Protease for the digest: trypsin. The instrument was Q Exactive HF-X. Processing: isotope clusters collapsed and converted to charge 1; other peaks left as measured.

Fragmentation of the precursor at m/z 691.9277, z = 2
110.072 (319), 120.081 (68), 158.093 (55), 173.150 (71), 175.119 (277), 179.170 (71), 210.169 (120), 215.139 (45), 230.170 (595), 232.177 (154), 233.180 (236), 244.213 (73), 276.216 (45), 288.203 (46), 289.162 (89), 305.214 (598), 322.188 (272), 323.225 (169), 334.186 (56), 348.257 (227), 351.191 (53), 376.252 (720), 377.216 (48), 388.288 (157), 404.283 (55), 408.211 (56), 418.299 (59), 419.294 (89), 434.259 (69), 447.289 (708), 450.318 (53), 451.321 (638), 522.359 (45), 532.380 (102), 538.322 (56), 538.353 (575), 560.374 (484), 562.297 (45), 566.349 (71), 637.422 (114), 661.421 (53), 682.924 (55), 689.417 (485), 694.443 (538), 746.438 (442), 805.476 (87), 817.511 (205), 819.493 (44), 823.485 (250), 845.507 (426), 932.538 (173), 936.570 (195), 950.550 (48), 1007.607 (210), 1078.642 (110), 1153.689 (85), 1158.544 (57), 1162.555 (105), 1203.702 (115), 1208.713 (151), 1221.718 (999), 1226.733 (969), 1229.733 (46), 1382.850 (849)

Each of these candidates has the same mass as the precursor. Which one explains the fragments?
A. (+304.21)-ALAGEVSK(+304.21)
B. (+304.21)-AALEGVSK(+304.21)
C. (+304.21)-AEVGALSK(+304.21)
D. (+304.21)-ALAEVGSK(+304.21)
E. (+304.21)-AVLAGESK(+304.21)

B fits best. b and y ions matched to peaks: 10 for A, 14 for B, 6 for C, 10 for D and 6 for E.

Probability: 0.99
Ions assigned:
305.214	cleaved tag
348.257	a1
376.252	b1
419.294	a2
447.289	b2
451.321	y1
532.380	a3
538.353	y2
560.374	b3
637.422	y3
661.421	a4
682.924	prec-H2O^2
689.417	b4
694.443	y4
746.438	b5
805.476	y5-H2O
817.511	a6
823.485	y5
845.507	b6
932.538	b7
936.570	y6
1007.607	y7
1382.850	prec